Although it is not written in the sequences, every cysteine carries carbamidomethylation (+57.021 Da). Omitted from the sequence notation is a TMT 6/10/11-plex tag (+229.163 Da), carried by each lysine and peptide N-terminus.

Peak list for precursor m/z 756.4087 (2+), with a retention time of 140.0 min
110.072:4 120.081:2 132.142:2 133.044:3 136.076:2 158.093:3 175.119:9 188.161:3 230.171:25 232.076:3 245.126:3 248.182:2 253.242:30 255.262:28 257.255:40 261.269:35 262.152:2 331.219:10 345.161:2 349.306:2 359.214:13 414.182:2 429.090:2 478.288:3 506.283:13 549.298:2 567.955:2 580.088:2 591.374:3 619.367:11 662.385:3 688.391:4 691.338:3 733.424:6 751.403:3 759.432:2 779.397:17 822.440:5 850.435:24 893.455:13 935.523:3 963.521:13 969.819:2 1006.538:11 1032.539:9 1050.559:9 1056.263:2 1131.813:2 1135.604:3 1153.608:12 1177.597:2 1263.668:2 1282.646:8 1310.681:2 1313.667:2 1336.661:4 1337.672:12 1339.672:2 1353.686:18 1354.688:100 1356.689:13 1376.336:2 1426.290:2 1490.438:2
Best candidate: EFICALSVTSR (confidence 0.99)
Modified residues: only the fixed ones; Precursor mass error: +0.8 ppm; Cleavages seen: 9 of 10; Source protein: Neurocalcin delta (MGAL_10B003056, A0A8B6CWR8); Protein positions: 84-94; Taxon: Mytilus galloprovincialis; Precursor neutral mass: 1510.803 Da; Residues the ladder does not order: V8-T9
Fragment matches: cleaved tag = 230.171 | b5 = 850.435 | b4 = 779.397 | b6 = 963.521 | b1 = 359.214 | b2 = 506.283 | y8 = 893.455 | y10 = 1153.608 | y9 = 1006.538 | b3 = 619.367 | a1 = 331.219 | b7-H2O = 1032.539 | y1 = 175.119 | b7 = 1050.559 | y7 = 733.424 | a5 = 822.440 | y1-NH3 = 158.093 | a3 = 591.374 | a2 = 478.288 | y6 = 662.385 | a6 = 935.523 | imm. C(cam) = 133.044 | y10-H2O = 1135.604 | a4 = 751.403 | y2-NH3 = 245.126 | y5 = 549.298 | imm. F = 120.081 | y2 = 262.152 | internal ICA = 345.161

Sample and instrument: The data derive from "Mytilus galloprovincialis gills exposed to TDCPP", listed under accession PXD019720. The analysed material came from Mytilus galloprovincialis. Sample conditions: run type: fraction series; material: gills; mixed conditions: control, solvent control (acetone) and TDCPP 10 µg/L at 7 and 28 days; extract: high pH reversed-phase peptide fraction; fraction: fraction 7. The proteins were cleaved with trypsin. Acquisition was done on LTQ Orbitrap Elite.